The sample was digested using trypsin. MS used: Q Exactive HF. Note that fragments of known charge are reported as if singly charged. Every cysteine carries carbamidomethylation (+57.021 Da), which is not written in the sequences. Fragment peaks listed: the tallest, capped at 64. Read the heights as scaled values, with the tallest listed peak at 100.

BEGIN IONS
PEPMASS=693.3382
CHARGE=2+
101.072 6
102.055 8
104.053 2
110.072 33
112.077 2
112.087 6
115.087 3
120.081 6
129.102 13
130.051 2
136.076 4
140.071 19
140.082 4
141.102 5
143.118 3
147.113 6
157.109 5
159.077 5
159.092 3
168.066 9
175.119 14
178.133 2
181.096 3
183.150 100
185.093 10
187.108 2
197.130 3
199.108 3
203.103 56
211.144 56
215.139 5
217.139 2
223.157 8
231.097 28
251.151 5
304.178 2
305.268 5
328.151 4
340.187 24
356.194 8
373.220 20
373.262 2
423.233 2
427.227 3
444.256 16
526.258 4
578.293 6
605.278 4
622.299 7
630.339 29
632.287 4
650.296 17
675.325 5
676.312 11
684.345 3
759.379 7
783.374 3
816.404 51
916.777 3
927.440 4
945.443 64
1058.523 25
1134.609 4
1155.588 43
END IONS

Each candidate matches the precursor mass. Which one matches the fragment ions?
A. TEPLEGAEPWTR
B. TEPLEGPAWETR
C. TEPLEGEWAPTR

C, sequence TEPLEGEWAPTR.

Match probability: 0.99
Labelled peaks: 175.119: y1+ | 373.220: y3+ | 444.256: y4+ | 630.339: y5+ | 759.379: y6+ | 816.404: y7+ | 945.443: y8+ | 1058.523: y9+ | 1155.588: y10+ | 578.293: y10++ | 231.097: b2+ | 328.151: b3+ | 157.109: y1-H2O+ | 356.194: y3-NH3+ | 427.227: y4-NH3+ | 927.440: y8-H2O+ | 203.103: a2+ | 181.096: int(PT-H2O) | 183.150: int(PL-CO) | 199.108: int(PT) | 211.144: int(PL) | 340.187: int(EPL) | 102.055: immonium E | 112.087: immonium R-NH3 | 159.092: immonium W